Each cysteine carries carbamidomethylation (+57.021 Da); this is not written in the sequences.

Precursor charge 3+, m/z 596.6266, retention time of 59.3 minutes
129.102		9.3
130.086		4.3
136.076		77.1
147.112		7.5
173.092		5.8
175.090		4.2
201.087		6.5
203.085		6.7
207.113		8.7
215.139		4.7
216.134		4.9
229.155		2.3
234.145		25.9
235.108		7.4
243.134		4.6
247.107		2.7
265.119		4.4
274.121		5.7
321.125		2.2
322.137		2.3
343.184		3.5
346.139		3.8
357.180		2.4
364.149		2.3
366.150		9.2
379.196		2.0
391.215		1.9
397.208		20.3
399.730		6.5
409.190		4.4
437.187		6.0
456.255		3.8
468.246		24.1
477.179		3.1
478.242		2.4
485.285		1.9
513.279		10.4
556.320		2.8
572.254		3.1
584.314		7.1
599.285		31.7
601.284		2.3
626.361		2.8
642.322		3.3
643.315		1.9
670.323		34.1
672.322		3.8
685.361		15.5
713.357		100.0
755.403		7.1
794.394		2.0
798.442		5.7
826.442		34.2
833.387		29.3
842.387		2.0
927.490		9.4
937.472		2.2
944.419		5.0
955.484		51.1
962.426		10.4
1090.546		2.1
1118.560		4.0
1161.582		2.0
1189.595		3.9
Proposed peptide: AEVRGAEIEYAMAYSK - almost certain, 99%
Formula: C78H122N20O26S
Error: +1.1 ppm
Share of listed intensity explained: 91%
Bond coverage: 13 of 15
Neutral mass: 1786.858 Da
Order not fixed by the main ion series: A1-E2, V3-R4
What each peak is: 713.357 b7 | 136.076 immonium Y | 955.484 b9 | 826.442 b8 | 670.323 y6 | 599.285 y5 | 833.387 y7 | 234.145 y2 | 468.246 y4 | 397.208 y3 | 685.361 a7 | 513.279 b5 | 962.426 y8 | 927.490 a9 | 129.102 y1-H2O | 366.150 internal YAM | 207.113 internal YA-CO | 147.112 y1 | 235.108 internal YA | 584.314 b6 | 203.085 internal AM | 201.087 b2 | 437.187 internal YAMA | 173.092 a2 | 274.121 internal AMA | 798.442 a8 | 944.419 y8-H2O | 216.134 y2-H2O | 215.139 internal EI-CO | 243.134 internal EI | 130.086 y1-NH3 | 175.090 internal AM-CO | 1189.595 b11 | 456.255 b4 | 346.139 internal EYA-H2O | 556.320 a6 | 357.180 b7^2 | 478.242 b9^2 | 364.149 internal EYA | 322.137 internal AYS | 937.472 b9-H2O | 1161.582 a11 | 379.196 y3-H2O | 794.394 y14^2 | 485.285 a5

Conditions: Sample origin: Homo sapiens. Experimental condition: material: L-PRF conditioned medium; extract: conditioned medium, 3 kDa ultrafiltration. Enzymatic digestion was performed using trypsin. Acquisition: HCD on LTQ Orbitrap Elite.